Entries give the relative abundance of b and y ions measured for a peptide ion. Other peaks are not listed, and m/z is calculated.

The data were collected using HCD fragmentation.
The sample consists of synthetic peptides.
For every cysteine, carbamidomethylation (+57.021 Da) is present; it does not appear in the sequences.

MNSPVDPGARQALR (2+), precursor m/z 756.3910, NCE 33
175.119:9 [y1]  246.091:2 [b2]  288.203:1 [y2]  333.123:1 [b3]  359.240:1 [y3]  434.759:100 [y8^2]  487.299:1 [y4]  492.273:1 [y9^2]  529.244:1 [b5]  590.333:1 [y11^2]
633.849:1 [y12^2]  644.271:2 [b6]  868.511:5 [y8]  1025.483:1 [b10]  1337.663:1 [b13]

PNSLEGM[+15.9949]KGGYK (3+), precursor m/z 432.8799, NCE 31
147.113:100 [y1]  212.103:49 [b2]  299.135:30 [b3]  367.198:25 [y3]  378.689:32 [y7^2]  412.219:42 [b4]  424.219:98 [y4]  499.752:63 [y9^2]  543.268:98 [y10^2]  552.314:53 [y5]
600.290:71 [y11^2]  756.371:47 [y7]  885.413:46 [y8]  998.498:22 [y9]

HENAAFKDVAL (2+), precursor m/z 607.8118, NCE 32
132.102:8 [y1]  203.139:14 [y2]  267.109:47 [b2]  302.207:1 [y3]  381.152:9 [b3]  399.698:2 [b7^2]  452.189:15 [b4]  457.212:100 [b8^2]  506.746:37 [b9^2]  523.226:40 [b5]
542.265:14 [b10^2]  545.329:8 [y5]  670.294:49 [b6]  692.398:5 [y6]  763.435:4 [y7]  798.389:11 [b7]  834.472:3 [y8]  913.416:12 [b8]  948.515:10 [y9]  1012.485:7 [b9]
1077.557:6 [y10]  1083.522:2 [b10]